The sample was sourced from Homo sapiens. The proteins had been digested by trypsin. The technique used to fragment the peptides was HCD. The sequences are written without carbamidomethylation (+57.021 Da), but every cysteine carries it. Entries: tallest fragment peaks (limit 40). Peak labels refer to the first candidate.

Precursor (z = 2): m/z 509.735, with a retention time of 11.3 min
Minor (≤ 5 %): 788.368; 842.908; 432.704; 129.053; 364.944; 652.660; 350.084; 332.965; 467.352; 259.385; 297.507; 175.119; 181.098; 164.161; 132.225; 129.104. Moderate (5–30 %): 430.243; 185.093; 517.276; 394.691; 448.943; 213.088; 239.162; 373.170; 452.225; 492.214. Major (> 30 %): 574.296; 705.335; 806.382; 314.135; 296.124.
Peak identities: 175.119: y1; 185.093: a2; 213.088: b2; 296.124: b3-H2O; 314.135: b3; 394.691: y8-H2O++; 430.243: y4; 452.225: y9++; 517.276: y5; 574.296: y6; 705.335: y7; 788.368: y8-H2O; 806.382: y8
ID: DPTMGSPGTR
Confidence: very strong, 99%
Modified residues: none; Chemical formula: C40H67N13O16S; Matched intensity: 82%; Bonds covered: 7 of 9; Protein: Protein Wnt-10b (WNT10B, O00744); Species: Homo sapiens; Neutral mass: 1017.455 Da; Residues the ladder does not order: P7-T9